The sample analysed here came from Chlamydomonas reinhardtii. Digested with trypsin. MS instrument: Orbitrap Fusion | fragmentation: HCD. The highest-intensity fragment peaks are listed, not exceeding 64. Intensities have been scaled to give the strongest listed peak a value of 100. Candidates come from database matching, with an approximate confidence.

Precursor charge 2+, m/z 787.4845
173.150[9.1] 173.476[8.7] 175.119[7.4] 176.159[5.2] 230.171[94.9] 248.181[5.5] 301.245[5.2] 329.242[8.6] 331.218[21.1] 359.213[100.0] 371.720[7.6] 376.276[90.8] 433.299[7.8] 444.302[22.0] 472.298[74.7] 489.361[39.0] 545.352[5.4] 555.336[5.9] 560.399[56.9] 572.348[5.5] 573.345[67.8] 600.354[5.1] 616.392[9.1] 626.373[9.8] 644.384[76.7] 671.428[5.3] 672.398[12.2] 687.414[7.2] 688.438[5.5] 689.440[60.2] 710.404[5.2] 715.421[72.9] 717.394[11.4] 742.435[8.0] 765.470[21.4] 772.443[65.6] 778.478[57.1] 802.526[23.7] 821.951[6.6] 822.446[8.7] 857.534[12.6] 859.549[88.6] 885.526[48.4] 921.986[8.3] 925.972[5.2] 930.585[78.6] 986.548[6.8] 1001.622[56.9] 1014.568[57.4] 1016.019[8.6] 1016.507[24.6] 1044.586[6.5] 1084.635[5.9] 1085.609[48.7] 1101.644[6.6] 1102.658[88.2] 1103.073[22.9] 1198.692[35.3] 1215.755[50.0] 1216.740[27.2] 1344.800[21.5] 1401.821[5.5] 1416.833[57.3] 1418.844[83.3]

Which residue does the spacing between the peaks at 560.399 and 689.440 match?
Gap of 129.041 observed, consistent with residue mass 129.043 for glutamate (E).

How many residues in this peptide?
It has 11 residues.

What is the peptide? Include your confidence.
1. [+229.1629]-EITAAGIEALK[+229.1629] | 0.99

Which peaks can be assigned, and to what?
376.28 y1; 489.36 y2; 560.40 y3; 689.44 y4; 802.53 y5; 859.55 y6; 930.59 y7; 1001.62 y8; 1215.76 y10; 359.21 b1; 472.30 b2; 573.35 b3; 644.38 b4; 715.42 b5; 772.44 b6; 885.53 b7; 1014.57 b8; 1085.61 b9; 1198.69 b10; 671.43 y4-H2O; 555.34 b3-H2O; 626.37 b4-H2O; 331.22 a1; 444.30 a2; 545.35 a3; 616.39 a4; 857.53 a7; 778.48 prec-H2O++; 230.17 intact tag

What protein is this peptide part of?
phosphoglycerate mutase (2,3-diphosphoglycerate-independent) (CHLRE_06g272050v5, A8HVU5), residues 475 to 485; the same sequence is also encoded elsewhere (other genes: 1).